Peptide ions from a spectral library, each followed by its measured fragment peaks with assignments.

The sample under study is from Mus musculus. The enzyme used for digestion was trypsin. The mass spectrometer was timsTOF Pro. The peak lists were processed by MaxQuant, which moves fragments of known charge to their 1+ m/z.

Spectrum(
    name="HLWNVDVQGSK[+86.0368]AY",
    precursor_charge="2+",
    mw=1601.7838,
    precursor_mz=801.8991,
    data=[
    (341.183,2,"int(GSK[+86.0368]-H2O)"),
    (359.191,1,"int(GSK[+86.0368])"),
    (373.208,1,"int(SK[+86.0368]A)"),
    (430.227,3,"int(GSK[+86.0368]A)"),
    (467.249,2,"y3"),
    (469.238,1),
    (551.270,1,"b4"),
    (555.278,2),
    (558.284,1),
    (611.299,4,"y5"),
    (635.284,1),
    (650.341,7,"b5"),
    (655.342,1),
    (721.351,3,"y6-H2O"),
    (739.360,8,"y6"),
    (755.394,3),
    (765.367,3,"b6"),
    (770.913,1),
    (772.372,2),
    (793.851,1),
    (804.887,3),
    (838.424,1,"y7"),
    (864.433,13,"b7"),
    (873.443,1),
    (969.522,3),
    (992.491,13,"b8"),
    (1049.512,9,"b9"),
    (1118.533,5,"b10-H2O"),
    (1135.565,3),
    (1136.550,8,"b10"),
    (1153.570,7),
    (1304.661,2),
    (1315.652,2),
    (1322.665,3),
    (1332.665,16,"b11-H2O"),
    (1343.723,1),
    (1350.675,4,"b11"),
    (1351.678,6,"b11 M+1"),
    (1365.646,1),
    (1403.699,5,"b12-H2O"),
    (1421.711,15,"b12"),
    (1497.689,3),
    (1566.774,1),
    (1585.776,7),
    (1588.655,1),
    (1603.805,100)
]
)
Est. probability: 0.90

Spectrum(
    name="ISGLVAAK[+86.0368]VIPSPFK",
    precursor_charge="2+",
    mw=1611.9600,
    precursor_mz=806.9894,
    data=[
    (258.145,3,"b3"),
    (329.219,2),
    (333.215,1),
    (344.238,2),
    (357.213,6,"int(AAK[+86.0368])"),
    (358.257,1),
    (371.227,6,"b4"),
    (391.233,5,"y3"),
    (410.241,1),
    (425.274,2),
    (428.254,3),
    (428.285,1),
    (442.303,4,"a5"),
    (470.297,11,"b5"),
    (478.268,2,"y4"),
    (496.315,2),
    (499.286,4),
    (513.311,2),
    (513.345,2),
    (523.320,2,"b6-H2O"),
    (541.335,8,"b6"),
    (568.345,5),
    (569.368,3),
    (575.318,36,"y5"),
    (578.335,2),
    (584.386,3),
    (612.373,9,"b7"),
    (667.414,1),
    (688.402,24,"y6"),
    (692.178,1),
    (696.429,1),
    (698.377,1),
    (713.399,2),
    (723.783,1),
    (725.472,1),
    (751.937,2),
    (756.903,2),
    (763.171,2),
    (787.470,19,"y7"),
    (808.928,8),
    (809.416,3),
    (812.487,3),
    (826.504,10,"b8"),
    (839.538,1),
    (851.690,1),
    (852.767,1),
    (925.573,15,"b9"),
    (968.575,1),
    (975.570,2),
    (1001.601,15,"y8"),
    (1038.659,19,"b10"),
    (1040.656,4),
    (1047.559,2),
    (1072.640,22,"y9"),
    (1074.630,3),
    (1143.678,35,"y10"),
    (1164.731,1),
    (1242.755,5,"y11"),
    (1243.739,6),
    (1412.856,2,"y13"),
    (1499.884,3,"y14"),
    (1595.988,10),
    (1612.794,10),
    (1612.967,100,"prec")
]
)
Est. probability: 0.90

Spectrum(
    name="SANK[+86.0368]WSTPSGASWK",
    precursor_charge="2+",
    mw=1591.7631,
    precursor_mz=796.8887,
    data=[
    (420.223,3,"y3"),
    (487.250,16,"b4"),
    (548.280,2,"y5"),
    (628.310,3),
    (635.313,1,"y6"),
    (645.336,4,"a5"),
    (655.324,2,"b5-H2O"),
    (656.308,6,"b5-NH3"),
    (673.327,16,"b5"),
    (732.367,25,"y7"),
    (743.333,2,"b6-NH3"),
    (761.361,2),
    (779.881,2),
    (825.384,1),
    (826.371,2),
    (833.413,13,"y8"),
    (843.398,3,"b7-H2O"),
    (844.393,4),
    (861.409,6,"b7"),
    (917.502,2),
    (920.444,37,"y9"),
    (1106.525,23,"y10"),
    (1320.653,6,"y11"),
    (1417.686,1),
    (1434.699,13,"y12"),
    (1518.713,5),
    (1556.741,3),
    (1574.746,20),
    (1590.792,1),
    (1592.769,100,"prec")
]
)
Est. probability: 0.90